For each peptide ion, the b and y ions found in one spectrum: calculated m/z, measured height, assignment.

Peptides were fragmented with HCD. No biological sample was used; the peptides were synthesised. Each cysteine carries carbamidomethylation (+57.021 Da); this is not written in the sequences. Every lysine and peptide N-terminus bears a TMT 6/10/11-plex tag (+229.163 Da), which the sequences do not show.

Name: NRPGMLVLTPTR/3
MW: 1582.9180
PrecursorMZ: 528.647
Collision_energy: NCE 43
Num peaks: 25
175.119 999 y1
187.113 40 y3^2
250.661 180 b2^2
276.167 40 y2
327.698 60 b4^2
344.213 200 b1
373.219 370 y3
393.218 190 b5^2
449.760 559 b6^2
474.267 310 y4
499.294 849 b7^2
555.836 579 b8^2
587.351 559 y5
597.367 270 b3
606.360 190 b9^2
654.388 40 b4
686.420 360 y6
705.410 70 b11^2
785.429 40 b5
799.504 200 y7
898.513 110 b6
930.544 50 y8
987.566 60 y9
997.581 140 b7
1084.618 210 y10

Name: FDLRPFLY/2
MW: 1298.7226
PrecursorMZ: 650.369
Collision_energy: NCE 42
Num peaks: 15
182.081 60 y1
295.165 80 y2
377.239 140 b1
381.229 120 b4^2
429.755 80 b5^2
492.266 999 b2
503.290 70 b6^2
539.286 120 y4
559.832 20 b7^2
605.350 250 b3
695.388 50 y5
761.451 40 b4
808.472 969 y6
923.499 80 y7
1005.572 20 b6

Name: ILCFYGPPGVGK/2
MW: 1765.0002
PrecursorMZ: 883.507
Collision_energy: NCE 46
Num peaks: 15
343.254 999 b1
376.276 240 y1
392.250 10 y6^2
433.297 420 y2
456.338 539 b2
532.366 90 y3
589.387 220 y4
616.369 529 b3
686.440 370 y5
763.437 170 b4
783.493 220 y6
840.514 100 y7
926.501 80 b5
983.522 80 b6
1003.577 20 y8

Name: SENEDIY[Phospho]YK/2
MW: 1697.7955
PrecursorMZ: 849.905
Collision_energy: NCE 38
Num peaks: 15
317.202 240 b1
376.276 509 y1
446.245 300 b2
539.339 300 y2
560.288 210 b3
689.330 230 b4
782.369 230 y3
804.357 999 b5
895.453 340 y4
917.441 270 b6
1010.480 140 y5
1139.522 40 y6
1160.471 130 b7
1253.565 50 y7
1323.534 80 b8

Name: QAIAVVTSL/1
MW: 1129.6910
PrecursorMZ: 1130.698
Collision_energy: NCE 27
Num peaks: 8
358.229 140 b1
429.266 220 b2
542.350 480 b3
613.387 589 b4
712.456 999 b5
811.524 929 b6
912.572 390 b7
999.604 140 b8

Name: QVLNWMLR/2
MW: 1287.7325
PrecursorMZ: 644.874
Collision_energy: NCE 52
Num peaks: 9
175.119 619 y1
288.203 80 y2
358.229 999 b1
419.243 40 y3
457.297 609 b2
570.381 310 b3
605.323 30 y4
684.424 330 b4
719.366 20 y5